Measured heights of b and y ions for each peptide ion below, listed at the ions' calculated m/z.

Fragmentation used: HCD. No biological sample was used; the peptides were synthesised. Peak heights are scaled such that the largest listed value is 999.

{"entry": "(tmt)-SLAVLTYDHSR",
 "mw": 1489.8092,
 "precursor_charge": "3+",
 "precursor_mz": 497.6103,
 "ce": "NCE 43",
 "msms": {"891.432": [10, "y7"],"778.348": [60, "y6"],"713.476": [70, "b5"],"677.300": [100, "y5"],"600.392": [420, "b4"],"514.237": [200, "y4"],"501.323": [999, "b3"],"430.286": [390, "b2"],"399.210": [629, "y3"],"317.202": [130, "b1"],"262.151": [90, "y2"],"257.622": [10, "y4^2"],"200.109": [30, "y3^2"],"175.119": [180, "y1"]}}

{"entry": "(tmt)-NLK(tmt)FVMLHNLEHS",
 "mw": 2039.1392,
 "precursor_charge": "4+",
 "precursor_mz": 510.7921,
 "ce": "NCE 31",
 "msms": {"980.462": [40, "y8"],"736.337": [160, "y6"],"721.441": [40, "b8^2"],"652.912": [799, "b7^2"],"645.706": [70, "b12^3"],"600.020": [649, "b11^3"],"599.278": [300, "y5"],"596.370": [999, "b6^2"],"557.006": [190, "b10^3"],"530.850": [519, "b5^2"],"519.311": [420, "b9^3"],"485.235": [60, "y4"],"481.315": [460, "b4^2"],"407.781": [210, "b3^2"],"368.672": [240, "y6^2"],"243.109": [190, "y2"],"106.050": [50, "y1"]}}

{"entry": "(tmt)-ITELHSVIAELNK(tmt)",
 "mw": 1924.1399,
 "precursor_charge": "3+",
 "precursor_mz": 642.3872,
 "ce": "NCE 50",
 "msms": {"823.488": [10, "b5"],"803.482": [30, "y5"],"732.445": [30, "y4"],"686.429": [599, "b4"],"603.403": [50, "y3"],"573.345": [999, "b3"],"490.319": [100, "y2"],"455.763": [80, "b6^2"],"444.302": [190, "b2"],"412.247": [90, "b5^2"],"376.276": [100, "y1"],"343.254": [180, "b1"]}}